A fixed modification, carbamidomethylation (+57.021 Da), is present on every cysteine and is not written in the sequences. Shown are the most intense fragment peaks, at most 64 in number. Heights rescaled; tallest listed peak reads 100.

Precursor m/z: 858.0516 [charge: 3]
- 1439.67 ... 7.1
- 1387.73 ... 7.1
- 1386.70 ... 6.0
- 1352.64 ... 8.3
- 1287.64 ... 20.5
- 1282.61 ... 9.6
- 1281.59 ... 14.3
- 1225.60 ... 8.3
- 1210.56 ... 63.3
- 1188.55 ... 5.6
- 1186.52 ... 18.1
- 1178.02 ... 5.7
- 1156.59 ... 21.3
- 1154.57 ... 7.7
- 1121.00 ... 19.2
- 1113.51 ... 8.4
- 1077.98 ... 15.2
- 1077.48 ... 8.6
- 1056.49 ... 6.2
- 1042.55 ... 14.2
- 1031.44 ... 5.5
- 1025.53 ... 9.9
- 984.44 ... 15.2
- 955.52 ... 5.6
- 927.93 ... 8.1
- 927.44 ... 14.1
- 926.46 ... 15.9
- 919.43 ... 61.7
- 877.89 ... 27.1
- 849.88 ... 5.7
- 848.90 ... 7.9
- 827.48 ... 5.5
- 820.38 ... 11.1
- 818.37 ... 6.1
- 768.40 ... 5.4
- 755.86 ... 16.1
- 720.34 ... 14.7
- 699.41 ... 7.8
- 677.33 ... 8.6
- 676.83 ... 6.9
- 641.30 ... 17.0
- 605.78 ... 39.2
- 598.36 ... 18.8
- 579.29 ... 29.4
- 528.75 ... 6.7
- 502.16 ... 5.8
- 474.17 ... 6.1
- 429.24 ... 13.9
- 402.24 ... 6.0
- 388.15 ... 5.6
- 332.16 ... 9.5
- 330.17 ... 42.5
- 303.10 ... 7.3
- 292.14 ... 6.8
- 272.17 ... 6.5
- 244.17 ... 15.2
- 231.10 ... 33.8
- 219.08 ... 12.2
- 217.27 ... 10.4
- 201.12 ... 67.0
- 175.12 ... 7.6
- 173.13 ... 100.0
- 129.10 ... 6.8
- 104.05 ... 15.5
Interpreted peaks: y1 (175.12), y2 (272.17), y5 (579.29), y8 (919.43), y9 (1056.49), y9^2 (528.75), y10 (1113.51), y11 (1210.56), y11^2 (605.78), y12 (1281.59), y12^2 (641.30), y13 (1352.64), y13^2 (676.83), y14 (1439.67), y14^2 (720.34), y15^2 (755.86), y16^2 (820.38), y17^2 (877.89), y19^2 (984.44), y21^2 (1077.48), y22^2 (1121.00), y23^2 (1186.52), b2 (201.12), b3 (332.16), b8 (818.37), a2 (173.13), int(MS) (219.08), int(PGH) (292.14), int(SGEN) (388.15), imm(M) (104.05), y13^2 M+1 (677.33), y21^2 M+1 (1077.98)
Top candidate: TVMSGENVDEASAAPGHPQDGSYPR (99%)
PTMs: none
Chemical formula: C106H162N32O41S
Theoretical neutral mass: 2571.1296 Da
Error: +1.3 ppm
Explained intensity: 64%
Cleavages seen: 17 of 24
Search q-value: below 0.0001
Species: Homo sapiens
Measured neutral mass: 2571.133 Da
Residues whose order the peaks leave open: T1-V2, G5-E6, N7-V8, P18-D20, G21-Y23

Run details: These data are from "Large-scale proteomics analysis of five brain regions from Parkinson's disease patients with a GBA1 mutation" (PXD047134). Material from Homo sapiens was analysed. Experimental condition: material: brain tissue; clinical group: idiopathic Parkinson's disease. Proteolytic enzyme: trypsin. Tandem mass spectra were obtained on Q Exactive HF by means of HCD fragmentation.